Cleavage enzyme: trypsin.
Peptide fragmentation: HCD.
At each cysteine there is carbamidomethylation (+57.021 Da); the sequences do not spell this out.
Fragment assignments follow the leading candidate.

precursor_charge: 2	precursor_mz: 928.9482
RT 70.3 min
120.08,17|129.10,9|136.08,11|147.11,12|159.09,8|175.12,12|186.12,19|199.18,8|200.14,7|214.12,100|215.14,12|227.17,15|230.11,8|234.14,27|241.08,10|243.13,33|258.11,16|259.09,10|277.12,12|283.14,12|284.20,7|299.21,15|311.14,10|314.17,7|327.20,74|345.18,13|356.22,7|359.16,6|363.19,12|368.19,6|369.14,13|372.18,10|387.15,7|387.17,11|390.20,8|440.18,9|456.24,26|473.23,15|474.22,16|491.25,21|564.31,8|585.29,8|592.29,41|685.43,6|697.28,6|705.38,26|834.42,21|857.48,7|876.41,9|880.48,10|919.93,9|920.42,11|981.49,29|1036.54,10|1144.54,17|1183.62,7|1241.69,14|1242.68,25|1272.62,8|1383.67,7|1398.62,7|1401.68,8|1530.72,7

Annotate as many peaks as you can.
y1 +K at 147.11 | y2 +S at 234.14 | y3 +E at 363.19 | y4 +Q at 491.25 | y5 +T at 592.29 | y6 +L at 705.38 | y7 +E at 834.42 | y8 +F at 981.49 | y9 +Y at 1144.54 | b2 +(carb)-GL at 214.12 | b3 +L at 327.20 | b4 +E at 456.24 | b5 +E at 585.29 | b7 +QY at 876.41 | y1-18 at 129.10 | y3-18 at 345.18 | y4-18 at 473.23 | y4-17 at 474.22 | a2 at 186.12 | a3 at 299.21 | internal LL-28 at 199.18 | internal LT at 215.14 | internal LL at 227.17 | internal TQ at 230.11 | internal EE-18 at 241.08 | internal LE at 243.13 | internal EQ at 258.11 | internal EE at 259.09 | internal FE at 277.12 | internal YF-28 at 283.14 | internal YF at 311.14 | internal LLE at 356.22 | internal TQE at 359.16 | internal EEQ-18 at 369.14 | internal LEE at 372.18 | internal EEQ at 387.15 | internal FEL at 390.20 | internal YFE at 440.18 | F immonium at 120.08 | Y immonium at 136.08

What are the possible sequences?
(carb)-GLLEEQYFELTQESK
ID confidence: almost certain

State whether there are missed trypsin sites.
No site was missed.

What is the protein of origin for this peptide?
Rho-associated protein kinase 1 (ROCK1, Q13464), residues 907 to 921.

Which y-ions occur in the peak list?
y1, y2, y3, y4, y5, y6, y7, y8 and y9.